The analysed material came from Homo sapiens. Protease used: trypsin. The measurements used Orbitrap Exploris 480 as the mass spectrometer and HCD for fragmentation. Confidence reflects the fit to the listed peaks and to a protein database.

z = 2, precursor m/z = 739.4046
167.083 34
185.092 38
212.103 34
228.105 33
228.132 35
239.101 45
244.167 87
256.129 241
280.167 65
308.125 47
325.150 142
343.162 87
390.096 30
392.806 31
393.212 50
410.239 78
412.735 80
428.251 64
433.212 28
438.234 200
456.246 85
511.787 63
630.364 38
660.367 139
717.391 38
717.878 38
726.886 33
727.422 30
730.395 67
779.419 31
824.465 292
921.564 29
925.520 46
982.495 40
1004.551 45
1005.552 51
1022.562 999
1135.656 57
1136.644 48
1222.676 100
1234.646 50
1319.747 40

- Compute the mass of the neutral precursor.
  By the relation M = (m/z − 1.00728) × 2, M is 1476.795 Da.

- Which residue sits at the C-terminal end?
  The residue is lysine (K).

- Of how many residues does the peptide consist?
  Residue count: 13.

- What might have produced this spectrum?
  (cam)-TPSLPTPPTREPK
Confidence: 85%

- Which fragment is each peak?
  y9: 1022.562
y7: 824.465
b2: 256.129
b4-H2O: 438.234
b3-H2O: 325.150
y12++: 660.367
y11: 1222.676
b3: 343.162
y2: 244.167
b4: 456.246
y7++: 412.735
precursor-H2O++: 730.395
a4: 428.251
y9++: 511.787
y10: 1135.656
y9-NH3: 1005.552
internal PTPP: 393.212
b11: 1234.646
y8: 925.520
y9-H2O: 1004.551
y12: 1319.747
internal PS: 185.092
y5: 630.364
a2: 228.132
internal PS-H2O: 167.083
y6: 727.422

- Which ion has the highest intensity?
  That peak, m/z 1022.562, is y9: the last 9 residues (PTPPTREPK), charge 1+.

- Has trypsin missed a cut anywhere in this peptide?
  The count is 1, after R10.